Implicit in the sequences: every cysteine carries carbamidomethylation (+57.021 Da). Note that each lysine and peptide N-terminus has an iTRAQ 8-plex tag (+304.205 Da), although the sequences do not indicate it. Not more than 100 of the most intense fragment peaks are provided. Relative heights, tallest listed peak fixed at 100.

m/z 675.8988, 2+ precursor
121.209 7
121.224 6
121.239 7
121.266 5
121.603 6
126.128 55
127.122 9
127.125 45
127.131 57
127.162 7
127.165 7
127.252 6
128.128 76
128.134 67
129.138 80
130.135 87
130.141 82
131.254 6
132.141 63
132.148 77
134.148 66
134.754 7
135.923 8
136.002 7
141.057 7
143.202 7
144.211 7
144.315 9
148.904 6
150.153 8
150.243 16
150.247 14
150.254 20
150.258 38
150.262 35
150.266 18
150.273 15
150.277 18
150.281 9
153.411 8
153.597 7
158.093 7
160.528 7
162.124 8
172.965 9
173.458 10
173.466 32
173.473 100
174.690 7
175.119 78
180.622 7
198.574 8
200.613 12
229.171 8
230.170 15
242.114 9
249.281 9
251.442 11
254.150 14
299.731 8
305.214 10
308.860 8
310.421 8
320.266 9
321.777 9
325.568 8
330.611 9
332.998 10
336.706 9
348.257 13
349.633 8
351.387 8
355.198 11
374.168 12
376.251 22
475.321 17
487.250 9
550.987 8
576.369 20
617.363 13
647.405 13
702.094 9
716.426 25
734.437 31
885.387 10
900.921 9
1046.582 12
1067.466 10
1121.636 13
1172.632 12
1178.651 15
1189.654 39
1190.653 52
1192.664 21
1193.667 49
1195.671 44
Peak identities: 175.119 y1 | 617.363 y5 | 376.251 b1 | 475.321 b2 | 576.369 b3 | 647.405 b4 | 734.437 b5 | 158.093 y1-NH3 | 374.168 y3-NH3 | 487.250 y4-NH3 | 716.426 b5-H2O | 348.257 a1 | 305.214 intact tag
Peptide matches: {"AVTASILSER": 0.90}
Modified residues: only the fixed ones
Chemical formula: C51[13C]7H103N16[15N]O19
Intensity explained: 13%
Protein's organism: Saccharomyces cerevisiae
Neutral mass: 1349.783 Da
Residues the ladder does not order: I6-E9

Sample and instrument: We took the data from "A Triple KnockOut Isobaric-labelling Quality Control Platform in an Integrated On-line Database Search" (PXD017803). organism=Saccharomyces cerevisiae. Enzymatic digestion was performed using trypsin. Tandem mass spectra were obtained by HCD.